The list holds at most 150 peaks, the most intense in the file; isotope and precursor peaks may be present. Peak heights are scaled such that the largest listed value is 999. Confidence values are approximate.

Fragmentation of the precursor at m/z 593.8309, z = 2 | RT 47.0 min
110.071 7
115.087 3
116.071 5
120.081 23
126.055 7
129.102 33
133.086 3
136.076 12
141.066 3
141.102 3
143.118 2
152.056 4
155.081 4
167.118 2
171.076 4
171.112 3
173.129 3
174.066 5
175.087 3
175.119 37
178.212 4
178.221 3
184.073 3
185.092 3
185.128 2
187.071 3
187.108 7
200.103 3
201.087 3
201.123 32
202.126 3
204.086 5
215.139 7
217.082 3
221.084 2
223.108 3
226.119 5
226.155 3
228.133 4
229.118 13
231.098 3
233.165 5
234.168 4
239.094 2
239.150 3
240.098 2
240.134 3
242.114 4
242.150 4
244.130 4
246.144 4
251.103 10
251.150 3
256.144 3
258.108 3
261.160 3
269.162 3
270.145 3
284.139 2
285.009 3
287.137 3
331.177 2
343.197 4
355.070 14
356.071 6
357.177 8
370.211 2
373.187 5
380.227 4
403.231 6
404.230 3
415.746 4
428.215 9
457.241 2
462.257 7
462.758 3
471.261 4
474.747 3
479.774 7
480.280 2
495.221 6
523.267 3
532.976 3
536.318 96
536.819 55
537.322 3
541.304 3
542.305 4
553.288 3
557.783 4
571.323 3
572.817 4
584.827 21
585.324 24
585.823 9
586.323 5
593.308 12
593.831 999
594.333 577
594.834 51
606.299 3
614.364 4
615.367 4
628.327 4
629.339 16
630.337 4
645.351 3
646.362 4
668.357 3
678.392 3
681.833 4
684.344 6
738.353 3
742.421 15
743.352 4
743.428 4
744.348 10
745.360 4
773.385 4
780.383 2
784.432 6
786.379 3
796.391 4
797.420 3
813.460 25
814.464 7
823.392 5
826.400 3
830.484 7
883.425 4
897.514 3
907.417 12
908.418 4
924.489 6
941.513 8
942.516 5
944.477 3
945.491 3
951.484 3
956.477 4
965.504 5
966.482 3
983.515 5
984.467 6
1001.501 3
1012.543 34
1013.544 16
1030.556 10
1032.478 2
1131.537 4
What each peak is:
175.119 → y1
403.231 → y3
646.362 → y5
380.227 → y6²⁺
830.484 → y7
415.746 → y7²⁺
479.774 → y8²⁺
536.318 → y9²⁺
229.118 → b2
357.177 → b3
428.215 → b4
541.304 → b5
628.327 → b6
784.432 → b7
1012.543 → b9
287.137 → y2-NH3
542.305 → y4-NH3
629.339 → y5-NH3
742.421 → y6-NH3
813.460 → y7-NH3
941.513 → y8-NH3
471.261 → y8-NH3²⁺
201.123 → a2
584.827 → parent-H2O²⁺
593.831 → parent²⁺
185.128 → AL internal
200.103 → QA internal
242.150 → LQ internal
202.126 → a2 isotope
480.280 → y8²⁺ isotope
536.819 → y9²⁺ isotope
537.322 → y9²⁺ 2nd isotope
585.324 → parent-H2O²⁺ isotope
585.823 → parent-H2O²⁺ 2nd isotope
586.323 → parent-H2O²⁺ 3rd isotope
594.333 → parent²⁺ isotope
594.834 → parent²⁺ 2nd isotope
630.337 → y5-NH3 isotope
743.428 → y6-NH3 isotope
814.464 → y7-NH3 isotope
942.516 → y8-NH3 isotope
1013.544 → b9 isotope
Rank 1: DLQALSRVER
Confidence in the match: very high
Not ruled out: none found
Modifications: none
Formula: C49H87N17O17
Calculated mass: 1185.6466 Da
Error: +0.6 ppm
Matched intensity: 81%
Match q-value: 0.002
Source protein: Sarcoplasmic/endoplasmic reticulum calcium ATPase 3 (ATP2A3, Q93084)
Location: 458-467
Taxon: Homo sapiens
Observed mass: 1185.647 Da
Residues whose order the peaks leave open: V8-E9

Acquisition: Sample origin: Homo sapiens. Sample details: extract: HLA-I bound peptides (immunoprecipitation). Sample preparation did not include digestion with a protease. MS instrument: Orbitrap Fusion Lumos | fragmentation: HCD.